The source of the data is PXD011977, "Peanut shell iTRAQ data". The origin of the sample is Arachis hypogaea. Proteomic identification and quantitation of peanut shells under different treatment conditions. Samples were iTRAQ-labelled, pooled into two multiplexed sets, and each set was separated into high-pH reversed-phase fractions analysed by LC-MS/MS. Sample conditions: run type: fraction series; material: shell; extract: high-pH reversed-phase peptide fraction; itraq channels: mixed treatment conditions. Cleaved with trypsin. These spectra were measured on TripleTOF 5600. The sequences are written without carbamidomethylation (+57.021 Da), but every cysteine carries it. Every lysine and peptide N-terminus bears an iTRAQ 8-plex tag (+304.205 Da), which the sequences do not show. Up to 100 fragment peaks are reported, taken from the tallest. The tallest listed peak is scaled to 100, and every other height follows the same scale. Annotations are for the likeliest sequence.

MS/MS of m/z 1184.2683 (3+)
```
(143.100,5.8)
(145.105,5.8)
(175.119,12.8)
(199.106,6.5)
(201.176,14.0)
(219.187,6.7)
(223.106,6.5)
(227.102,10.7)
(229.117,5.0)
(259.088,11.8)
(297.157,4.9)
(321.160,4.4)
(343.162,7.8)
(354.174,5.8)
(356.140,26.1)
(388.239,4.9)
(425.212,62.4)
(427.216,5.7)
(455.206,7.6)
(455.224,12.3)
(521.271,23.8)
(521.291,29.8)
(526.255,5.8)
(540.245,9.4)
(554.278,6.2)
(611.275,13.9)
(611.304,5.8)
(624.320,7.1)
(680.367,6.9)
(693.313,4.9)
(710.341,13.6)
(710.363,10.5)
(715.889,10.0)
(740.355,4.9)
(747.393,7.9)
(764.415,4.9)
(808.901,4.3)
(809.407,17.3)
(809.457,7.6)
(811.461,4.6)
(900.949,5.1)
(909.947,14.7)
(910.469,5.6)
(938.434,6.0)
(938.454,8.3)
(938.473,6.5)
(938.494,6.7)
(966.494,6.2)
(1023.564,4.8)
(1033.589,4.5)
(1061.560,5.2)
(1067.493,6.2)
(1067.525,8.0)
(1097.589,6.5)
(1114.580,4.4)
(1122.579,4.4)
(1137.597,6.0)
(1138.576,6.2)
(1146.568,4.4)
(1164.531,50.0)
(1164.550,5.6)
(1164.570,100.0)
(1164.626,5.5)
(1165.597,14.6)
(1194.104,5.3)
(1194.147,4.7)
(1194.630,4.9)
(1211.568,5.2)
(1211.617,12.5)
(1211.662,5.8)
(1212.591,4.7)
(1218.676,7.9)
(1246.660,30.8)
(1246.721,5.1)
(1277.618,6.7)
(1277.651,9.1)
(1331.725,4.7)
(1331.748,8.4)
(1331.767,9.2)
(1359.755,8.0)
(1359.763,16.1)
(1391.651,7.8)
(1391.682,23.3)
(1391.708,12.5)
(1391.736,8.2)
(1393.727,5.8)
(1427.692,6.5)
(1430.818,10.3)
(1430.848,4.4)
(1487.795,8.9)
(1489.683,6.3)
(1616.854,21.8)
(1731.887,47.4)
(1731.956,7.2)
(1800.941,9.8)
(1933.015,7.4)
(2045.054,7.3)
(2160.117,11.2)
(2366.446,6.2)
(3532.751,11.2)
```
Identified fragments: 175.119 y1, 199.106 PE-CO internal, 227.102 PE internal, 229.117 ID internal, 321.160 y2-NH3, 343.162 IDN internal, 356.140 PEE internal, 425.212 y3, 521.291 b2, 540.245 y4, 554.278 PEEVV internal, 611.275 y5, 680.367 b10^2+, 693.313 y6-NH3, 710.341 y6, 715.889 b11^2+, 747.393 b4-NH3, 764.415 b4, 809.407 y7, 900.949 b15-H2O^2+, 909.947 b15^2+, 910.469 y16^2+, 938.454 y8, 966.494 b16^2+, 1067.493 y9, 1137.597 b19^2+, 1164.550 y10, 1194.104 b20^2+, 1218.676 a9, 1246.660 b9, 1277.651 y11, 1331.748 a10, 1359.755 b10, 1391.682 y12, 1430.818 b11, 1487.795 b12, 1489.683 y13-NH3, 1616.854 b13, 1731.887 b14, 2045.054 b17, 2160.117 b18
Matches:
1. TDSRPSIANLAGEN[Deamidated]SIIDNLPEEVVAN[Deamidated]SYR, 0.95
Theoretical neutral mass: 3549.7742 Da; Error: +2.5 ppm; Intensity explained: 48%; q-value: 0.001; Measured neutral mass: 3549.783 Da; Stretches of unproven order: T1-D2, S3-R4, P5-N9, S28-Y29